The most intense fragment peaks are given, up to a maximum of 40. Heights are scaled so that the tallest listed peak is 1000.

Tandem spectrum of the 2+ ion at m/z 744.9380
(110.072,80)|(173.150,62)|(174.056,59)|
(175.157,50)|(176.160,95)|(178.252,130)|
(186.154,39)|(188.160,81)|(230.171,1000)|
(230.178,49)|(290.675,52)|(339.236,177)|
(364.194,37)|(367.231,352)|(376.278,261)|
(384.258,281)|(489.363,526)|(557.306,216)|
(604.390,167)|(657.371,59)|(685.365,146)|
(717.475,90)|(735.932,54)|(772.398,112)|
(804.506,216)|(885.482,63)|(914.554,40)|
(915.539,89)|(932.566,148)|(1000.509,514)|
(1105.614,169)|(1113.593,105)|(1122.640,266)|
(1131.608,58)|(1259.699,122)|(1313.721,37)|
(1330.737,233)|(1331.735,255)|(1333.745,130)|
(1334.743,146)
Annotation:
m/z 376.28: y1
m/z 489.36: y2
m/z 604.39: y3
m/z 717.48: y4
m/z 804.51: y5
m/z 932.57: y6
m/z 1122.64: y7
m/z 367.23: b1
m/z 557.31: b2
m/z 685.37: b3
m/z 772.40: b4
m/z 885.48: b5
m/z 1000.51: b6
m/z 1113.59: b7
m/z 914.55: y6-H2O
m/z 915.54: y6-NH3
m/z 1105.61: y7-NH3
m/z 339.24: a1
m/z 657.37: a3
m/z 735.93: prec-H2O++
m/z 110.07: Imm-H
m/z 230.17: tag ion
Proposed peptides: {"[+229.1629]-HW[+3.9949]QSLDLK[+229.1629]": 0.90}
Modifications: a TMT 6/10/11-plex tag on the N-terminus, oxidation to kynurenine on W2 and a TMT 6/10/11-plex tag on K8
Formula: C62[13C]8H111N15[15N]2O18
Theoretical neutral mass: 1487.8502 Da
Precursor mass error: +7.5 ppm
Explained intensity: 72%
Bond coverage: 7 of 7
Species: Desulfitobacterium hafniense
Precursor neutral mass: 1487.861 Da

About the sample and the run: Source species: Desulfitobacterium hafniense DCB-2. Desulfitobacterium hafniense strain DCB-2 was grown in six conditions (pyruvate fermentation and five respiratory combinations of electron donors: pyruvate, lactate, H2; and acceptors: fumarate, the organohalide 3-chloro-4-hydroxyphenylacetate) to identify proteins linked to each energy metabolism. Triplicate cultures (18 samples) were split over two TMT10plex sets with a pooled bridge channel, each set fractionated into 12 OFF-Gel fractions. The sample: strain: DCB-2; material: cells; extract: OFF-Gel peptide fraction; fraction: 09. Peptides were generated by digestion with trypsin. Precursors were fragmented using HCD; instrument: Orbitrap Fusion Lumos.